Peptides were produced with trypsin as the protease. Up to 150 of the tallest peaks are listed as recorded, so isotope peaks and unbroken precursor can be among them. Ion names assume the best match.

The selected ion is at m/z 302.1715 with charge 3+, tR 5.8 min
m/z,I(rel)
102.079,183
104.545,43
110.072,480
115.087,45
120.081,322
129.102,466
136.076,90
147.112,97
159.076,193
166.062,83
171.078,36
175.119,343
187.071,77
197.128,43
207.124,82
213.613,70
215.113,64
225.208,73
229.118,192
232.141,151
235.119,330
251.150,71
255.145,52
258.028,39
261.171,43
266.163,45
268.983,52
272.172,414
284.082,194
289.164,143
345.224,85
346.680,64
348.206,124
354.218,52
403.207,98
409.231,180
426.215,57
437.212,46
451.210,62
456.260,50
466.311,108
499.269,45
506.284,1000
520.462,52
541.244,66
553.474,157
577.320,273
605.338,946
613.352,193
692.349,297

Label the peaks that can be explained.
175.119,y1
272.172,y2
409.231,y3
506.284,y4
577.320,y5
289.164,y5++
692.349,y6
346.680,y6++
255.145,y2-NH3
403.207,int(APHP)
110.072,H immonium

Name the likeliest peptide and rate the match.
VLDAPHPR (0.99)

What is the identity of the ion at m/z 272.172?
m/z 272.172 = y2; the last 2 residues (PR), charge 1+.

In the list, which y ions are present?
y1, y2, y3, y4, y5 and y6.

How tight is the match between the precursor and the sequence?
The expected m/z is 302.1715, making the error 0.0 ppm.